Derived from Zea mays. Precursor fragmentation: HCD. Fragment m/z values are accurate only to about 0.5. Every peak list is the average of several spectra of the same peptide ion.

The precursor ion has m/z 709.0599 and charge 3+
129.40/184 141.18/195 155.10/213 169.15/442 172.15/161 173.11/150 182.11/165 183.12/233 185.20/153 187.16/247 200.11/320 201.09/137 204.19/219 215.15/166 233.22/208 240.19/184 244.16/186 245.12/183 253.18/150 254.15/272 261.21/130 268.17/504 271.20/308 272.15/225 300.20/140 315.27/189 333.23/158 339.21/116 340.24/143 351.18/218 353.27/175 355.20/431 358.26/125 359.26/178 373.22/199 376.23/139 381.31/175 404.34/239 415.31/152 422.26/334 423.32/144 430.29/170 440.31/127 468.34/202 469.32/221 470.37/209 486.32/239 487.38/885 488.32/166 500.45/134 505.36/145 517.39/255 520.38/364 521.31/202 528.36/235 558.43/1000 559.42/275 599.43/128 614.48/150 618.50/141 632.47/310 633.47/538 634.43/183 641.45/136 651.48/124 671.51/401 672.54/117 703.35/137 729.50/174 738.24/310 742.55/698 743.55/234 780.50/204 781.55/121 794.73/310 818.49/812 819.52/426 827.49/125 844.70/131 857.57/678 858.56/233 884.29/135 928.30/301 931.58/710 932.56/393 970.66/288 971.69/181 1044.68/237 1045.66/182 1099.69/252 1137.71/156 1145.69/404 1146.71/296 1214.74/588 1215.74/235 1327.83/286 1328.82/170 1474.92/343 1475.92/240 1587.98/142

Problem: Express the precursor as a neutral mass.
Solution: Applying (m/z − 1.00728) × 3 yields 2124.158 Da.

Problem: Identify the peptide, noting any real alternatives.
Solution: QAAPAVIFIDELDAIAPSRK 0.99

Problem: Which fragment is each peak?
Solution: {"172.15": "a2", "183.12": "b2-NH3", "200.11": "b2", "253.18": "b3-H2O", "254.15": "b3-NH3", "271.20": "b3", "340.24": "a4", "422.26": "b5-NH3", "469.32": "y4-H2O", "487.38": "y4", "488.32": "y4 13C", "520.38": "b6-H2O", "558.43": "y5", "559.42": "y5 13C", "633.47": "b7-H2O", "651.48": "b7", "671.51": "y6", "672.54": "y6 13C", "703.35": "parent-H2O³⁺", "738.24": "y13²⁺", "742.55": "y7", "743.55": "y7 13C", "780.50": "b8-H2O", "794.73": "y14²⁺", "857.57": "y8", "858.56": "y8 13C", "928.30": "y17²⁺", "970.66": "y9", "971.69": "y9 13C", "1099.69": "y10", "1137.71": "b11-H2O", "1214.74": "y11", "1215.74": "y11 13C", "1327.83": "y12", "1328.82": "y12 13C", "1474.92": "y13", "1475.92": "y13 13C", "1587.98": "y14"}

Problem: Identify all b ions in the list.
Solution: b2, b3 and b7.

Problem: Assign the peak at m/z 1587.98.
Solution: m/z 1587.98 represents y14, namely the last 14 residues (IFIDELDAIAPSRK), charge 1+.

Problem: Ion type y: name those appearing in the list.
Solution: y4, y5, y6, y7, y8, y9, y10, y11, y12, y13, y14 and y17.

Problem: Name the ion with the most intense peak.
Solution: The identity of the m/z 558.43 peak is y5: the last 5 residues (APSRK), charge 1+.